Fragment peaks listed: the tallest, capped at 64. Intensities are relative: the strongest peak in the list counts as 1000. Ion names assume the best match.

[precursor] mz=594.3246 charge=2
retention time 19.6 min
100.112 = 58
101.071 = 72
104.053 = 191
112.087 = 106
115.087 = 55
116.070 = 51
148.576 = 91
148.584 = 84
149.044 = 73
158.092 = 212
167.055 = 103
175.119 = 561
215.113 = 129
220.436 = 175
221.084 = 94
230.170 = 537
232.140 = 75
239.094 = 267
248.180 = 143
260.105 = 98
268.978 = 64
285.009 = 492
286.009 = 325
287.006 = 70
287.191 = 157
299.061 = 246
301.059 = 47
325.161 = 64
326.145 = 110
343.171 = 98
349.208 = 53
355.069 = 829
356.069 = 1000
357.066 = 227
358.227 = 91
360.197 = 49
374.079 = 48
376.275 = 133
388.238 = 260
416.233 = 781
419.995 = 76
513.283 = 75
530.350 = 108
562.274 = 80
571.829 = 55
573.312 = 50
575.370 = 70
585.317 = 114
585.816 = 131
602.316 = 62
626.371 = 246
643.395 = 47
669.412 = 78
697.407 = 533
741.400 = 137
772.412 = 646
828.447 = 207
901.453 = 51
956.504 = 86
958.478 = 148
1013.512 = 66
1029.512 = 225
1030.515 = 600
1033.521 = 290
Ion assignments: {"y1 +R": 175.12, "y2 +G": 232.14, "y3 +Q": 360.20, "y5 +AM": 562.27, "y7 +PL": 772.41, "y8 +E": 901.45, "b1 +[+229.1629]-G": 287.19, "b2 +E": 416.23, "b3 +P": 513.28, "b4 +L": 626.37, "b5 +A": 697.41, "b6 +M": 828.45, "b7 +Q": 956.50, "y1-NH3": 158.09, "y2-NH3": 215.11, "y3-NH3": 343.17, "a2": 388.24, "a5": 669.41, "parent-H2O^2+": 585.32, "Imm-Q": 101.07, "Imm-M": 104.05, "Imm-R-NH3": 112.09, "cleaved tag": 230.17, "parent-H2O^2+ 13C": 585.82}
Best hit: [+229.1629]-GEPLAMQGR (very strong)
Modifications: a TMT 6/10/11-plex tag on the N-terminus | Elemental formula: C47[13C]4H87N14[15N]O15S | Intensity explained: 44%

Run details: The sample analysed here came from Oceanidesulfovibrio marinus. The sample: run type: fraction series; strain: CS1; material: cells. Digestion protease: trypsin. MS2 spectra: HCD, acquired on Q Exactive Plus.